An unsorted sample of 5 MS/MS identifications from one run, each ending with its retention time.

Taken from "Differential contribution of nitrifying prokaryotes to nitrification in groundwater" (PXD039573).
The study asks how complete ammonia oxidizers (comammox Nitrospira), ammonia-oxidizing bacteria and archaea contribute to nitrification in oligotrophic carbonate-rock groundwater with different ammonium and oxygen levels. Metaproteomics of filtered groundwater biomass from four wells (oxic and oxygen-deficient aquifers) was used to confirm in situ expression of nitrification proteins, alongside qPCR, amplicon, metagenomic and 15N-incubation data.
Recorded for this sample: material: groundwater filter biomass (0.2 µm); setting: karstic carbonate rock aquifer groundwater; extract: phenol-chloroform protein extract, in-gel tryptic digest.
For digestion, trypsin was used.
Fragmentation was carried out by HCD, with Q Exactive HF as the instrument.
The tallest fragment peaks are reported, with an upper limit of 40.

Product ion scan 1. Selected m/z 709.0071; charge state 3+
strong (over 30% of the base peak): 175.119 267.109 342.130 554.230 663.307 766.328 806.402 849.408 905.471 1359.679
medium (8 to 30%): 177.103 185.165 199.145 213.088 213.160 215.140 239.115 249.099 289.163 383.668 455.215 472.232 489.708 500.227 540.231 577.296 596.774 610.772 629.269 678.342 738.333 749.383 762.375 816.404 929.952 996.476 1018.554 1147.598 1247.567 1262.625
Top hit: HEGFTGHPDEIVGATSSLDR (99%)
Peak identities: 806.402 = y(8), 554.230 = b(10)²⁺, 905.471 = y(9), 1359.679 = y(13), 766.328 = b(7), 342.130 = PDE internal, 267.109 = b(2), 175.119 = y(1), 610.772 = b(11)²⁺, 629.269 = b(6), 489.708 = b(9)²⁺, 738.333 = a(7), 239.115 = a(2), 1018.554 = y(10), 678.342 = y(6), 213.088 = PD internal, 455.215 = PDEI internal, 1147.598 = y(11), 749.383 = y(7), 929.952 = y(18)²⁺, 249.099 = b(2)-H2O, 185.165 = IV-CO internal, 1262.625 = y(12), 577.296 = y(5), 383.668 = b(7)²⁺, 213.160 = IV internal
RT (min): 40.4

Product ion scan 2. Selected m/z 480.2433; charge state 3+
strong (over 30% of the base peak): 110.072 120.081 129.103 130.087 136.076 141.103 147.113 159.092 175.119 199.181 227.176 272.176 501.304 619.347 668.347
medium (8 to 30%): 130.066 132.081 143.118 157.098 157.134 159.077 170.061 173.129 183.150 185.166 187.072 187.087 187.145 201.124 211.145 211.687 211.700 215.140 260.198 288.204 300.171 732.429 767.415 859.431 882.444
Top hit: IWADADVNEHLR (98%)
Peak identities: 159.092 = W immonium, 175.119 = y(1), 110.072 = H immonium, 668.347 = y(5), 272.176 = a(2), 288.204 = y(2), 767.415 = y(6), 882.444 = y(7), 300.171 = b(2)
RT (min): 70.4

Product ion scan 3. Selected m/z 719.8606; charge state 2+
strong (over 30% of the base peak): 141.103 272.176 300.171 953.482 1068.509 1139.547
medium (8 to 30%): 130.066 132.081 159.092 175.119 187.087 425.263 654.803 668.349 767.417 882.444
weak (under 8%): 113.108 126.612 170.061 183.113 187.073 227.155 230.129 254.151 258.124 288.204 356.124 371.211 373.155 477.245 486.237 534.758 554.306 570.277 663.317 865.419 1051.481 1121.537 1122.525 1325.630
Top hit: IWADADVNEHLR (99%)
Peak identities: 1139.547 = y(10), 272.176 = a(2), 300.171 = b(2), 1068.509 = y(9), 953.482 = y(8), 767.417 = y(6), 882.444 = y(7), 159.092 = W immonium, 668.349 = y(5), 425.263 = y(3), 175.119 = y(1), 654.803 = y(11)-NH3²⁺, 288.204 = y(2), 570.277 = y(10)²⁺, 554.306 = y(4), 1122.525 = y(10)-NH3, 230.129 = WA-CO internal, 663.317 = y(11)²⁺, 1325.630 = y(11), 258.124 = WA internal, 371.211 = b(3), 1051.481 = y(9)-NH3, 534.758 = y(9)²⁺, 477.245 = y(8)²⁺, 1121.537 = y(10)-H2O, 187.073 = AD internal, 486.237 = b(4), 865.419 = y(7)-NH3
RT (min): 39.3

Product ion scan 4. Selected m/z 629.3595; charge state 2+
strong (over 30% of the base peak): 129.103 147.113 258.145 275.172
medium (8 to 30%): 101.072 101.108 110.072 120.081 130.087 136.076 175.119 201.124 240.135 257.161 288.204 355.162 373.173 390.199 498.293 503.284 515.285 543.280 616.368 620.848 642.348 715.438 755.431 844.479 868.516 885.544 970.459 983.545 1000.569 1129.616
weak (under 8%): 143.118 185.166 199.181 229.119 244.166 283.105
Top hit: KEDGIVLIDQK (99%)
Peak identities: 129.103 = y(1)-H2O, 258.145 = b(2), 147.113 = y(1), 275.172 = y(2), 390.199 = y(3), 240.135 = b(2)-H2O, 257.161 = y(2)-H2O, 130.087 = y(1)-NH3, 983.545 = b(9), 1000.569 = y(9), 616.368 = y(5), 642.348 = b(6), 755.431 = b(7), 715.438 = y(6), 373.173 = b(3), 503.284 = y(4), 1129.616 = y(10), 101.072 = Q immonium, 543.280 = b(5), 885.544 = y(8), 515.285 = a(5), 620.848 = parent-NH3²⁺, 868.516 = b(8), 101.108 = a(1), 355.162 = b(3)-H2O, 201.124 = ID-CO internal, 229.119 = ID internal
RT (min): 30.9

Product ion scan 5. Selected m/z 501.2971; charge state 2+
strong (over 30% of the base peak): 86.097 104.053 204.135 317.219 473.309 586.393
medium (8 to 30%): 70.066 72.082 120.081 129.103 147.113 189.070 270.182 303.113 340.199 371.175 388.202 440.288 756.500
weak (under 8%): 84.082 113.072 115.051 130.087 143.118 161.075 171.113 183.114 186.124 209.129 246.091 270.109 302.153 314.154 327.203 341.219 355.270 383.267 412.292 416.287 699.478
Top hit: GGMGLLGVIGK (99%)
Peak identities: 104.053 = M immonium, 204.135 = y(2), 86.097 = L/I immonium, 317.219 = y(3), 586.393 = y(6), 473.309 = y(5), 756.500 = y(8), 129.103 = y(1)-H2O, 270.182 = LGV internal, 303.113 = b(4), 147.113 = y(1), 72.082 = V immonium, 189.070 = GM internal, 84.082 = K-NH3 immonium, 699.478 = y(7), 186.124 = y(2)-H2O, 341.219 = GLLG internal, 130.087 = y(1)-NH3, 246.091 = b(3), 383.267 = LLGV internal, 327.203 = GVIG internal, 143.118 = GL-CO internal, 302.153 = MGL internal, 171.113 = GL internal, 416.287 = y(4), 115.051 = b(2), 161.075 = GM-CO internal
RT (min): 59.0